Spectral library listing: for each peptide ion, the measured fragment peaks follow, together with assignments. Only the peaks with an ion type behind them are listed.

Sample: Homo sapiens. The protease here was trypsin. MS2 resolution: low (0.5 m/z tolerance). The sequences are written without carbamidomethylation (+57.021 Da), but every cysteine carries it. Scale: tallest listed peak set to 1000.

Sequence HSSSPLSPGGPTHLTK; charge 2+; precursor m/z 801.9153
peak 381.1 / 75 b4-H2O; peak 591.4 / 66 b6-H2O
peak 602.7 / 71 y12²⁺; peak 696.4 / 202 y6 or b7
peak 720.1 / 137 b15-H2O²⁺; peak 728.9 / 182 b15²⁺
peak 775.5 / 137 b8-H2O; peak 793.1 / 1000 precursor-H2O²⁺
peak 907.5 / 484 y9; peak 908.4 / 307 y9 isotope
peak 994.6 / 224 y10; peak 995.5 / 83 y10 isotope
peak 1105.6 / 72 b12; peak 1204.7 / 248 y12
peak 1205.7 / 194 y12 isotope; peak 1291.8 / 124 y13
peak 1292.6 / 59 y13 isotope; peak 1378.8 / 125 y14
peak 1465.7 / 65 y15
Probability: 0.99